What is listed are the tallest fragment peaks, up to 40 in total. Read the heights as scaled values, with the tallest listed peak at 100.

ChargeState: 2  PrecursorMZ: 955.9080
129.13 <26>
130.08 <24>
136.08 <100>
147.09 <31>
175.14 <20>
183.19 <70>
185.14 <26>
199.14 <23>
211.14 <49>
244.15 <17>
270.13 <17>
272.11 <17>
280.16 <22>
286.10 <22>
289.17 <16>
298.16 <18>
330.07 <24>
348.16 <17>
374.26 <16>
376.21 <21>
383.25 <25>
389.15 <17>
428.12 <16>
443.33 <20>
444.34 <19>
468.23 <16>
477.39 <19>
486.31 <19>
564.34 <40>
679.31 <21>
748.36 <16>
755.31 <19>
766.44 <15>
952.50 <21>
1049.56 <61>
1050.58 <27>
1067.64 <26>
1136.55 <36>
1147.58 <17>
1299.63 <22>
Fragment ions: 147.09 -> y1 +K, 289.17 -> y3 +AA, 376.21 -> y4 +S, 477.39 -> y5 +T, 564.34 -> y6 +S, 679.31 -> y7 +D, 1147.58 -> y11, 129.13 -> y1-H2O, 272.11 -> y3-NH3, 748.36 -> y8-H3PO4, 952.50 -> y10-H3PO4, 1049.56 -> y11-H3PO4, 1136.55 -> y12-H3PO4, 1299.63 -> y13-H3PO4, 199.14 -> b2-H2O, 286.10 -> b3-H2O, 383.25 -> b4-H2O, 486.31 -> a5, 136.08 -> imm(Y), 1050.58 -> y11-H3PO4 isotope
Peptide call: ESSPLYSPGFS[Phospho]DSTSAAK, 0.85; alternatively ESSPLYS[Phospho]PGFSDSTSAAK, 0.10
Same sequence; the site is what is uncertain.
Precursor error: +1.7 ppm
Backbone bonds with an ion: 7 of 17
Taxon: Mus musculus
Neutral mass: 1909.801 Da
Residues the ladder does not order: E1-S7, P8-S11

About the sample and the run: The sample was sourced from Mus musculus. Recorded on Orbitrap Fusion Lumos. Low-resolution MS/MS; allow 0.5 m/z on fragment masses.